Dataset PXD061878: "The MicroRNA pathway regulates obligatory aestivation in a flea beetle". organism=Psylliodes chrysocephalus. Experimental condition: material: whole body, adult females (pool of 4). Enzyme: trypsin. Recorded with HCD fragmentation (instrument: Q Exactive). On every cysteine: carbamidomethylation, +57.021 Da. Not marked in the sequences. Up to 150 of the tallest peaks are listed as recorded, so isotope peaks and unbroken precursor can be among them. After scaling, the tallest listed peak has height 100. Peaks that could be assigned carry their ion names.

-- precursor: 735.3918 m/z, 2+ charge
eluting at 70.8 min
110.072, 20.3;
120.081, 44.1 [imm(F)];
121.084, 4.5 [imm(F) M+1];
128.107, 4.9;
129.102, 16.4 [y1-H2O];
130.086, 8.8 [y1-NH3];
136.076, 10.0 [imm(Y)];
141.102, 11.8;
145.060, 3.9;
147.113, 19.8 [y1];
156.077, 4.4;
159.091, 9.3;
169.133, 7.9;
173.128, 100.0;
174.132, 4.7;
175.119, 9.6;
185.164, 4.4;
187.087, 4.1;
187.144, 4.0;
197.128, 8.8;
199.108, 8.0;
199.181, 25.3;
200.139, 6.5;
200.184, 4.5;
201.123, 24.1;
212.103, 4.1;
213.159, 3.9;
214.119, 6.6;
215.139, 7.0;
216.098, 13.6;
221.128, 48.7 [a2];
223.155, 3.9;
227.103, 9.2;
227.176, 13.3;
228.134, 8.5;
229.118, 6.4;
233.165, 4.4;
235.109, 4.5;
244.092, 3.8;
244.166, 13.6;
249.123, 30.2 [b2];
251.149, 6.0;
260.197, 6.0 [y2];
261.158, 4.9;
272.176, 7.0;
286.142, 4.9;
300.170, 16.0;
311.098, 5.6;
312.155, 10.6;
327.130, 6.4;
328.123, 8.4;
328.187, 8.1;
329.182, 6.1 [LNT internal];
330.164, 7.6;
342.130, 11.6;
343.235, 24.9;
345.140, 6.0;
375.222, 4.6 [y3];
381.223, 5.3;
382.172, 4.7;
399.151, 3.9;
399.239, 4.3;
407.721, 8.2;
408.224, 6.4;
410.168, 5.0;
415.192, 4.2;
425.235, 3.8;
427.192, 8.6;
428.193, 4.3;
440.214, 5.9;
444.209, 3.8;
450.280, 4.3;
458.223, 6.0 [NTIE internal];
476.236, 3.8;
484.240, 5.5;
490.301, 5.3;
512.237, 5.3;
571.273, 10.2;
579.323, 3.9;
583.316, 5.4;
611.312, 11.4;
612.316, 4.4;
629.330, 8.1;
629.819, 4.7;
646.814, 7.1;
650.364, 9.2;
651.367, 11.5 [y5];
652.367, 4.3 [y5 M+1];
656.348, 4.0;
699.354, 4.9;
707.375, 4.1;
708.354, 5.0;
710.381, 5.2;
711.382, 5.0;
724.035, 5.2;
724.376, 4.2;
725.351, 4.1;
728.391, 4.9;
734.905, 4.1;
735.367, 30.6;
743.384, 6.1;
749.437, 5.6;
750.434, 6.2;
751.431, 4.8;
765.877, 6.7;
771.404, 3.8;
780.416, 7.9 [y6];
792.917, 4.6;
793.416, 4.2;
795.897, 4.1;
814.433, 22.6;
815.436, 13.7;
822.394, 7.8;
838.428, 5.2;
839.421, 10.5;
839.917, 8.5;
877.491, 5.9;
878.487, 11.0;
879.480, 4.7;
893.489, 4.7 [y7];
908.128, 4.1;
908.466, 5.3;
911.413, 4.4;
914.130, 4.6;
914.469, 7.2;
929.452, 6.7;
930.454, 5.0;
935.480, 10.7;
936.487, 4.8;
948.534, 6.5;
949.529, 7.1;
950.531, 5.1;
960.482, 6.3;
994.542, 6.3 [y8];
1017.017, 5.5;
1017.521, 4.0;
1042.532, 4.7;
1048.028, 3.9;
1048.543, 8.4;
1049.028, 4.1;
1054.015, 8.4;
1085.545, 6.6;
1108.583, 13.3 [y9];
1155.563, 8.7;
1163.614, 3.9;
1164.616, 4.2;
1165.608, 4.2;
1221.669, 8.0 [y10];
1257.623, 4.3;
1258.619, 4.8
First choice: TFLNTIEYLDLK
Confidence: fairly confident, 90%
Precursor error: -8.4 ppm; Bond coverage: 9 of 11; Protein: BTB domain-containing protein (PSYICH_LOCUS2005, A0A9P0G376); Protein positions: 639-650; Measured neutral mass: 1468.769 Da; Residues whose order the peaks leave open: T1-F2, Y8-L9